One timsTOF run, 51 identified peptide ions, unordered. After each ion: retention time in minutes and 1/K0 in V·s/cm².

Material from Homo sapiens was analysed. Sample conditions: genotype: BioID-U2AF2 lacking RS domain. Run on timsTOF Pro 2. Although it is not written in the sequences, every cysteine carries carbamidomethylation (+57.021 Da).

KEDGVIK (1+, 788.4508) RT 62.2 min; 1/K0 = 1.120
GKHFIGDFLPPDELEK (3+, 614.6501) RT 67.4 min; 1/K0 = 0.870
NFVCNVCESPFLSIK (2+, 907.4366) RT 81.4 min; 1/K0 = 1.104
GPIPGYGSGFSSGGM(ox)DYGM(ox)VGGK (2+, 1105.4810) RT 63.6 min; 1/K0 = 1.223
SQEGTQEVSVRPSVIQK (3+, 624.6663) RT 43.2 min; 1/K0 = 0.927
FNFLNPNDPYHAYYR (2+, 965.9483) RT 71.9 min; 1/K0 = 1.170
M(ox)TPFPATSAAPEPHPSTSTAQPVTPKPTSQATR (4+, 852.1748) RT 53.1 min; 1/K0 = 1.109
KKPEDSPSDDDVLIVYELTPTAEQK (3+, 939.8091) RT 75.2 min; 1/K0 = 1.008
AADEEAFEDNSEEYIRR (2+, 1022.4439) RT 54.2 min; 1/K0 = 1.238
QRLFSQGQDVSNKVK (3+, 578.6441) RT 72.9 min; 1/K0 = 0.895
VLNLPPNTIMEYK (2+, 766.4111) RT 75.3 min; 1/K0 = 1.052
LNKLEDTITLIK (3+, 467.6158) RT 65.5 min; 1/K0 = 0.802
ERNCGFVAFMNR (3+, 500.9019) RT 57.2 min; 1/K0 = 0.796
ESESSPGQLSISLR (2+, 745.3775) RT 60.4 min; 1/K0 = 1.025
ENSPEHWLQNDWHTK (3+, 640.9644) RT 56.0 min; 1/K0 = 0.911
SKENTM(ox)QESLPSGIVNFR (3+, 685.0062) RT 61.4 min; 1/K0 = 0.899
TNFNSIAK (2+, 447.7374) RT 50.8 min; 1/K0 = 0.843
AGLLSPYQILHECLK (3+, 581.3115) RT 81.7 min; 1/K0 = 0.881
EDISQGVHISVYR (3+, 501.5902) RT 56.6 min; 1/K0 = 0.840
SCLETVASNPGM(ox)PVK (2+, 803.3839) RT 47.7 min; 1/K0 = 1.069
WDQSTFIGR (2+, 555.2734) RT 58.1 min; 1/K0 = 0.900
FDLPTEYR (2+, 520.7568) RT 60.8 min; 1/K0 = 0.895
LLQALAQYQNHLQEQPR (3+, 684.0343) RT 61.7 min; 1/K0 = 0.965
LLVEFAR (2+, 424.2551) RT 60.7 min; 1/K0 = 0.826
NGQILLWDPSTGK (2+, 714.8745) RT 72.8 min; 1/K0 = 1.011
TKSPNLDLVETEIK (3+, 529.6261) RT 60.6 min; 1/K0 = 0.788
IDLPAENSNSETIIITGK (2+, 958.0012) RT 72.3 min; 1/K0 = 1.152
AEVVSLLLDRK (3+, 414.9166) RT 64.2 min; 1/K0 = 0.778
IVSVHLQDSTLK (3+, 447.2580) RT 50.8 min; 1/K0 = 0.854
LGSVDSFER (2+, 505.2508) RT 45.6 min; 1/K0 = 0.871
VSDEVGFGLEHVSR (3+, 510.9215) RT 56.5 min; 1/K0 = 0.843
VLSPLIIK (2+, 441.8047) RT 65.2 min; 1/K0 = 0.845
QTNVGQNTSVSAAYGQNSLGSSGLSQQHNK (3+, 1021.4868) RT 50.7 min; 1/K0 = 1.078
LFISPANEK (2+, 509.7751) RT 49.8 min; 1/K0 = 0.870
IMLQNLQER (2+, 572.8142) RT 53.4 min; 1/K0 = 0.957
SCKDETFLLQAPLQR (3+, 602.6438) RT 66.0 min; 1/K0 = 0.912
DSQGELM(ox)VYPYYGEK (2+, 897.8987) RT 64.1 min; 1/K0 = 1.103
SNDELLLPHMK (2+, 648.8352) RT 57.5 min; 1/K0 = 1.001
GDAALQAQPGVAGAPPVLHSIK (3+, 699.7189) RT 63.5 min; 1/K0 = 1.017
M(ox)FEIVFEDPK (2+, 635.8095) RT 72.5 min; 1/K0 = 0.956
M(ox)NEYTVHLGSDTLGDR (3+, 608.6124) RT 55.2 min; 1/K0 = 0.873
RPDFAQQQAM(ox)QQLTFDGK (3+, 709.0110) RT 54.3 min; 1/K0 = 0.898
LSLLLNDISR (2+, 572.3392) RT 75.5 min; 1/K0 = 0.918
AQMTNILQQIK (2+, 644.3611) RT 67.7 min; 1/K0 = 0.978
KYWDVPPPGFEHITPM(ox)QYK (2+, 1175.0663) RT 68.0 min; 1/K0 = 1.310
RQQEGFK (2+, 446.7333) RT 59.7 min; 1/K0 = 0.808
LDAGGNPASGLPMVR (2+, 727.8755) RT 62.7 min; 1/K0 = 1.003
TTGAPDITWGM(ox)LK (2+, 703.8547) RT 66.6 min; 1/K0 = 0.999
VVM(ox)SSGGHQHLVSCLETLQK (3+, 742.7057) RT 49.1 min; 1/K0 = 0.985
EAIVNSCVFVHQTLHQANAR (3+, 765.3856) RT 57.0 min; 1/K0 = 1.021
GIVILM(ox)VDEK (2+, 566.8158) RT 65.0 min; 1/K0 = 0.917